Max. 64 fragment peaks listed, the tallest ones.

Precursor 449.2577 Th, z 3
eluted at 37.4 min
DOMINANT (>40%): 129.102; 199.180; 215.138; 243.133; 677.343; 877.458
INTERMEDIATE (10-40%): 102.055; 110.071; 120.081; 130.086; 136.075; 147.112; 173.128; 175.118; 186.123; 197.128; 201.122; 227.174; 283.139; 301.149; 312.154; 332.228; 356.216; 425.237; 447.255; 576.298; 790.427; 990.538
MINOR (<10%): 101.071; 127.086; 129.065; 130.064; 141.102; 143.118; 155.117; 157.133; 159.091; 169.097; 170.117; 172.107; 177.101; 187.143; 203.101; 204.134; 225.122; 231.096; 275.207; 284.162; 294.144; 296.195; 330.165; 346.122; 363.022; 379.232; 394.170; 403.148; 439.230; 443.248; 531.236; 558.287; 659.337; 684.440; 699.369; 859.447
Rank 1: LLEISITEDGKK, 0.99
PTMs: none
Chemical formula: C59H104N14O21
Calculated mass: 1344.7500 Da
Error: +0.9 ppm
Bonds covered: 10 of 11
Species: Phaeodactylum tricornutum
Identified fragments: 147.11 -> y1+, 275.21 -> y2+, 332.23 -> y3+, 447.26 -> y4+, 576.30 -> y5+, 677.34 -> y6+, 790.43 -> y7+, 877.46 -> y8+, 439.23 -> y8++, 990.54 -> y9+, 227.17 -> b2+, 356.22 -> b3+, 129.10 -> y1-H2O+, 130.09 -> y1-NH3+, 558.29 -> y5-H2O+, 659.34 -> y6-H2O+, 859.45 -> y8-H2O+, 199.18 -> a2+, 443.25 -> parent-H2O+++, 173.13 -> int. IS-CO, 186.12 -> int. GK, 187.14 -> int. IT-CO, 197.13 -> int. IT-H2O, 201.12 -> int. IS, 203.10 -> int. TE-CO, 215.14 -> int. IT, 225.12 -> int. LE-H2O, 231.10 -> int. TE, 243.13 -> int. LE, 301.15 -> int. DGK, 312.15 -> int. EIS-H2O, 330.17 -> int. EIS, 346.12 -> int. TED, 102.06 -> imm. E

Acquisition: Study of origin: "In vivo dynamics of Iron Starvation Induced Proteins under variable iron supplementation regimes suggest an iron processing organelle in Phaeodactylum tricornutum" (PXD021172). Biological source: Phaeodactylum tricornutum. Conditions of this sample: material: cells. Digested with trypsin. MS instrument: Q Exactive Plus.